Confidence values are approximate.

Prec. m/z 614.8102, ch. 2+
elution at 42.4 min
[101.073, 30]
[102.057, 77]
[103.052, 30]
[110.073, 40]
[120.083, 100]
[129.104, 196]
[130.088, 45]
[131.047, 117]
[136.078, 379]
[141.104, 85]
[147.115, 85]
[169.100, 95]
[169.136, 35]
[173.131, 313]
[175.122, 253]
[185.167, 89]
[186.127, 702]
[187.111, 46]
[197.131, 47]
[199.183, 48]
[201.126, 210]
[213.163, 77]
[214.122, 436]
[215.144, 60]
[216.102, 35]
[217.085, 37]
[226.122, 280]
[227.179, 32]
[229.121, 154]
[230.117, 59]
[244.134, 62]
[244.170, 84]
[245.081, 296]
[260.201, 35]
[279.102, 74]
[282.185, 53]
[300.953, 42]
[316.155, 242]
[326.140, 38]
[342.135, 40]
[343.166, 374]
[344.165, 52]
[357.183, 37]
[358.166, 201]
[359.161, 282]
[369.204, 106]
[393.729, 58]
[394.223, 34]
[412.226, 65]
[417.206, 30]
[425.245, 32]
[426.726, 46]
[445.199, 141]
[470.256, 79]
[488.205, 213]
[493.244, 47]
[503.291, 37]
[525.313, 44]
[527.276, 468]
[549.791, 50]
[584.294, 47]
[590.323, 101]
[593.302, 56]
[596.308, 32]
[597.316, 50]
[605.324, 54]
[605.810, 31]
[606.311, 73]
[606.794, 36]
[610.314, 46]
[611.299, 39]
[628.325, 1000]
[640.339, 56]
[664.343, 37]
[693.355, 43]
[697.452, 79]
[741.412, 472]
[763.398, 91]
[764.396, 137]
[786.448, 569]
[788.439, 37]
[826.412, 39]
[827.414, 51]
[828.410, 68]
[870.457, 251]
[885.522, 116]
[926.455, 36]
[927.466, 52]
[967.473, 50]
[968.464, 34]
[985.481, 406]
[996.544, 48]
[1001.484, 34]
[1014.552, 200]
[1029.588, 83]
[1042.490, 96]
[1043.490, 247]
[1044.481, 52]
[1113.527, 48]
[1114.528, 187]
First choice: [Carbamyl]-SLDEITGTGHR
Match confidence: 85%
Mods: carbamylation on the N-terminus
Calculated mass: 1227.5844 Da
Mass error: +17.5 ppm
Explained intensity: 37%
Taxon: Brochothrix thermosphacta
Stretches of unproven order: G9-H10
Peak identities: imm. E = 102.057, a1 = 103.052, imm. H = 110.073, b1 = 131.047, y1 = 175.122, GTG internal = 216.102, b2-H2O = 226.122, b2 = 244.134, LDE internal = 358.166, b3 = 359.161, y3 = 369.204, y8-H2O²⁺ = 426.726, y4 = 470.256, b4 = 488.205, y9²⁺ = 493.244, y5 = 527.276, y10²⁺ = 549.791, precursor-H2O²⁺ = 605.810, y6-H2O = 610.314, y6-NH3 = 611.299, y6 = 628.325, y7 = 741.412, y8 = 870.457, y9-H2O = 967.473, y9-NH3 = 968.464, y9 = 985.481

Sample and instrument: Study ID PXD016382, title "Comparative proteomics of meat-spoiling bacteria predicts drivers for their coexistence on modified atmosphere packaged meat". The sample: material: bacterial cells; medium: meat simulation medium; time: exponential growth phase. Proteins were digested with trypsin. Recorded with HCD fragmentation (instrument: Q Exactive HF-X).